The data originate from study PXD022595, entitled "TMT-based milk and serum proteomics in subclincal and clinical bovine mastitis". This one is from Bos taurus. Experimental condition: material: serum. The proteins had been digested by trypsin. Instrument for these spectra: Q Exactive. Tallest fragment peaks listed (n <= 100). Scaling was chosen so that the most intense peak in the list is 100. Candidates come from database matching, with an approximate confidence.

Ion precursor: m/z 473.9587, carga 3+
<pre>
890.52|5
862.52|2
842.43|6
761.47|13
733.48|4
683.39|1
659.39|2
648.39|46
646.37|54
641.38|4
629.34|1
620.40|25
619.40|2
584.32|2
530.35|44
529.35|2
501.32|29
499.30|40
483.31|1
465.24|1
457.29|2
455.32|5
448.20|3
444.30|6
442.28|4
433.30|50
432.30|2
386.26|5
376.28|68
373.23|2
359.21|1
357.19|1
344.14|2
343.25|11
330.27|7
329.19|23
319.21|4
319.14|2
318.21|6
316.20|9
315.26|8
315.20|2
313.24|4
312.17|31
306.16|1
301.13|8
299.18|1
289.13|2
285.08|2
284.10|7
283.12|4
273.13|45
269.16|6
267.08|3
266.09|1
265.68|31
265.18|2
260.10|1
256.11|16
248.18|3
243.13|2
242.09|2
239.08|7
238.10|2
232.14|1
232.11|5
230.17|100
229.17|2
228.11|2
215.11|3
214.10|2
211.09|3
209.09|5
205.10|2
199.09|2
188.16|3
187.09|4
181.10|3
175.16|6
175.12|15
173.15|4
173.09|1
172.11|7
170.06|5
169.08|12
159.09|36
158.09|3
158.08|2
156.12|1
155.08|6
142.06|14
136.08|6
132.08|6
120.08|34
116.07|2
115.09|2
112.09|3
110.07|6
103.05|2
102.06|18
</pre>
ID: (+229.16)-ITGFLEPGK(+229.16) (very strong, 99%)
PTMs: a TMT 6/10/11-plex tag on the N-terminus and a TMT 6/10/11-plex tag on K9
Elemental formula: C61[13C]8H112N12[15N]2O17
Explained intensity: 49%
Bond coverage: 8 of 8
Observed mass: 1418.854 Da
Assignments:
imm. E	102.06
imm. F	120.08
whole tag	230.17
y3++	265.68
a1+	315.26
b1+	343.25
y1+	376.28
y2+	433.30
b2+	444.30
b3-H2O+	483.31
b3+	501.32
y3+	530.35
a4+	620.40
y4-H2O+	641.38
b4+	648.39
y4+	659.39
a5+	733.48
b5+	761.47
a6+	862.52
b6+	890.52